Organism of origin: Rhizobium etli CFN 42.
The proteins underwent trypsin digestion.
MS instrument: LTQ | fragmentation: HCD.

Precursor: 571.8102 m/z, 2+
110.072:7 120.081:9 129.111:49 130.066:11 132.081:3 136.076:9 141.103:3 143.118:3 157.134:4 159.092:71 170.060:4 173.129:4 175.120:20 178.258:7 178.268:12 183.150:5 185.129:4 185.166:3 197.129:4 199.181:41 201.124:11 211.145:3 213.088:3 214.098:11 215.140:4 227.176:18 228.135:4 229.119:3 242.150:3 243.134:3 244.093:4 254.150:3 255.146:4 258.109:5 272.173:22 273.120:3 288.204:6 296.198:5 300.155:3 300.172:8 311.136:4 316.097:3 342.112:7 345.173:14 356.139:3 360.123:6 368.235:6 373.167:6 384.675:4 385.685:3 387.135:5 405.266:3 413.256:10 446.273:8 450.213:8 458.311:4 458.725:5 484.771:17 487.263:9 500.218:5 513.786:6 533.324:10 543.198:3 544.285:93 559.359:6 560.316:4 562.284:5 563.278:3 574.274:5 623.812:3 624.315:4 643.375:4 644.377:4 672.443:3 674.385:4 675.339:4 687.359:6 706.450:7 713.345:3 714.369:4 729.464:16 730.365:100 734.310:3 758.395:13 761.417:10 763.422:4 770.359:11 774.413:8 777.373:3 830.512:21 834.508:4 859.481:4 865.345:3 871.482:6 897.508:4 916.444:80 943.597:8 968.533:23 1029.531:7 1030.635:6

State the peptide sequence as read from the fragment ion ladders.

Given a precursor m/z of 571.8102 and a charge of 2+, the neutral mass equals 1141.606 Da.

y-ion ladder, read starting at the C-terminus, from H2O plus a proton (19.018):
y1 175.120: +156.102 = R
y2 272.173: +97.053 = P
y4 487.263: +215.090 = tentatively N + T, or Q + S, order unknown
y5 544.285: +57.022 = G
y6 730.365: +186.080 = W
y7 916.444: +186.079 = W
y8 1029.531: +113.087 = L/I
Subtract the last y ion from the whole peptide (MH+): 113.08 = L/I

b ions in order from the N-terminus, measured from a proton (1.007):
b2 227.176: +226.169 = possibly L/I + L/I
b3 413.256: +186.080 = W

Sequence with mass gaps: LLWWG[215.090 Da]PR. L stands for leucine or isoleucine, which have the same mass.

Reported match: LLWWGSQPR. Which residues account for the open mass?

Gap 215.090 -> SQ (215.091)
Calculated mass 1141.603 Da; observed 1141.606 Da.

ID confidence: 99%
Marked peaks:
159.092 immonium W
175.120 y1
199.181 a2
227.176 b2
255.146 y2-17
272.173 y2
273.120 int(GSQ)
300.172 int(LW)
345.173 int(WW-28)
373.167 int(WW)
413.256 b3
450.213 y7-17(2+)
458.725 y7(2+)
487.263 y4
544.285 y5
713.345 y6-17
730.365 y6
916.444 y7
1029.531 y8